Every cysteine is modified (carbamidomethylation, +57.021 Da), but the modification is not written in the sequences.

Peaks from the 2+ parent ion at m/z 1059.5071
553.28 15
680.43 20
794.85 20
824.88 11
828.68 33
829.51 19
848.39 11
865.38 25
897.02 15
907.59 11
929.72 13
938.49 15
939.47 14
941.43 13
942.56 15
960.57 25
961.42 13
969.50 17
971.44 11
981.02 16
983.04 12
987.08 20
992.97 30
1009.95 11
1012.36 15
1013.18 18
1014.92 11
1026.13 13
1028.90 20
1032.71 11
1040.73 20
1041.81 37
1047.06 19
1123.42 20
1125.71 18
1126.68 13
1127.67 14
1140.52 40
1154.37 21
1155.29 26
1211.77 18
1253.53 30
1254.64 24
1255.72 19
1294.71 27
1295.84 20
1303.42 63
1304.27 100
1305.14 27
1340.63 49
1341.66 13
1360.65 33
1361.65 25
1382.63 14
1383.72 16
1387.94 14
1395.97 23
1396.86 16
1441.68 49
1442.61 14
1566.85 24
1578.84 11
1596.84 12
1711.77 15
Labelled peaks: 680.43 = y6 | 1012.36 = y9 +M(ox)GQ | 1140.52 = y10 +Q | 1253.53 = y11 +I | 1340.63 = y12 +S | 1441.68 = y13 +T | 938.49 = y17²⁺ | 1596.84 = b15 | 1711.77 = b16 +D | 1123.42 = y10-NH3 | 960.57 = b9-H2O | 865.38 = y8 or b8 | 961.42 = b9-H2O+i | 1254.64 = y11+i | 1341.66 = y12+i | 1442.61 = y13+i
Interpretation: ELYSALTSIQM(ox)GQSADIM(ox)K 99%
Molecular formula: C89H148N22O33S2
Mass error: -1.1 ppm
Share of listed intensity explained: 27%
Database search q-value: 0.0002
Protein: Branched-chain-amino-acid aminotransferase (KP509_24G004000, A0A8T2RS54)
Protein positions: 389-407
Observed mass: 2117.000 Da

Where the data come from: Taxon: Ceratopteris richardii. Sample details: run type: fraction series; material: frond extract; extract: native extract, size exclusion chromatography. Digest: trypsin. Instrument used: Orbitrap Fusion. MS2 resolution: low (0.5 m/z tolerance).